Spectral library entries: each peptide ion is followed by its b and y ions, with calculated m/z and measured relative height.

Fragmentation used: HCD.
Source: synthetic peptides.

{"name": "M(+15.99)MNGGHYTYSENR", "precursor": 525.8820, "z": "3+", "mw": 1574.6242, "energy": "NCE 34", "msms": {"175.12": [57, "y1"],"279.08": [8, "b2"],"289.16": [46, "y2"],"418.20": [21, "y3"],"505.24": [39, "y4"],"535.24": [18, "y8++"],"563.75": [6, "y9++"],"592.26": [41, "y10++"],"668.30": [76, "y5"],"769.35": [100, "y6"],"932.41": [84, "y7"],"1069.47": [7, "y8"],"1183.51": [5, "y10"]}}

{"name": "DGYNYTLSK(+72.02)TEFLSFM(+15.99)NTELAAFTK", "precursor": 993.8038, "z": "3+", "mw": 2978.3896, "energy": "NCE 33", "msms": {"147.11": [46, "y1"],"173.06": [7, "b2"],"248.16": [73, "y2"],"336.12": [34, "b3"],"395.23": [77, "y3"],"450.16": [30, "b4"],"466.27": [100, "y4"],"537.30": [73, "y5"],"613.23": [35, "b5"],"650.39": [55, "y6"],"714.27": [14, "b6"],"779.43": [49, "y7"],"827.36": [21, "b7"],"880.48": [40, "y8"],"914.39": [9, "b8"],"994.52": [83, "y9"],"1114.51": [12, "b9"],"1141.56": [53, "y10"],"1288.62": [27, "y11"],"1375.66": [67, "y12"],"1488.74": [21, "y13"]}}

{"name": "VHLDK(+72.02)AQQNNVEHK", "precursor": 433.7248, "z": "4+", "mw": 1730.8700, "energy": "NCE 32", "msms": {"119.07": [2, "b2++"],"142.59": [3, "y2++"],"147.11": [37, "y1"],"207.11": [1, "y3++"],"233.13": [2, "b4++"],"237.13": [100, "b2"],"256.64": [3, "y4++"],"284.17": [59, "y2"],"290.15": [1, "y7+++"],"313.67": [5, "y5++"],"332.83": [2, "y8+++"],"333.18": [41, "b5++"],"350.22": [53, "b3"],"356.51": [2, "y9+++"],"368.70": [13, "b6++"],"369.52": [1, "b9+++"],"370.69": [13, "y6++"],"413.21": [42, "y3"],"432.73": [4, "b7++"],"434.72": [14, "y7++"],"465.25": [45, "b4"],"496.76": [2, "b8++"],"498.75": [12, "y8++"],"499.25": [9, "y12+++"],"512.28": [26, "y4"],"534.27": [25, "y9++"],"544.94": [1, "y13+++"],"553.78": [2, "b9++"],"610.80": [1, "b10++"],"626.33": [19, "y5"],"634.32": [2, "y10++"],"665.36": [68, "b5"],"691.84": [1, "y11++"],"736.40": [18, "b6"],"740.37": [22, "y6"],"793.39": [1, "b13++"],"864.46": [4, "b7"],"868.43": [12, "y7"],"1106.56": [1, "b9"]}}